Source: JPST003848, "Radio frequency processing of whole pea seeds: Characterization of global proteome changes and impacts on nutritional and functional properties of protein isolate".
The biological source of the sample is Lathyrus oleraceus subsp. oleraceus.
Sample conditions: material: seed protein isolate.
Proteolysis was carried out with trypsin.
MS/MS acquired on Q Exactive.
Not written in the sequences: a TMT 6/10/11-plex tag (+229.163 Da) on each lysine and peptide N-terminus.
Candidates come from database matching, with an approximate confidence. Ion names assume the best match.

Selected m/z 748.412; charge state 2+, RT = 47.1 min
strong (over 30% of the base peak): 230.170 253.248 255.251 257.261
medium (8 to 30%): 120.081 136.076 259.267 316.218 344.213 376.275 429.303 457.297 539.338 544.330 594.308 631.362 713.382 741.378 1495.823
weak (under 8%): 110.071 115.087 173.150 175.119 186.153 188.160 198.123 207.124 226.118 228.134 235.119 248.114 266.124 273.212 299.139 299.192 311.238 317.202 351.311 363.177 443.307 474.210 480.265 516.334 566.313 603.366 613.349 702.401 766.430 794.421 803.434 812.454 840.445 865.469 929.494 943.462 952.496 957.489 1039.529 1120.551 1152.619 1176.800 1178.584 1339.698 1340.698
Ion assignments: y1 +K = 376.28, y2 +Y = 539.34, y3 +Y = 702.40, y4 +Y = 865.47, y5 +S = 952.50, y6 +S = 1039.53, y7 +L = 1152.62, b1 +N = 344.21, b2 +L = 457.30, b3 +S = 544.33, b4 +S = 631.36, b5 +Y = 794.42, b6 +Y = 957.49, b7 +Y = 1120.55, b4-H2O = 613.35, a1 = 316.22, a2 = 429.30, a3 = 516.33, a4 = 603.37, a5 = 766.43, a6 = 929.49, precursor = 1495.82, imm Y = 136.08, tag ion = 230.17
Top candidate: NLSSYYYK
Estimated confidence: 0.99
Modified residues: only the fixed ones
Elemental formula: C65[13C]8H108N12[15N]2O19
Calculated mass: 1494.8124 Da
Backbone bonds with an ion: 7 of 7
Protein match: 26S proteasome non-ATPase regulatory subunit 2 homolog (KIW84_073756, A0A9D4VQC8)
Organism: Pisum sativum
Order not fixed by the main ion series: none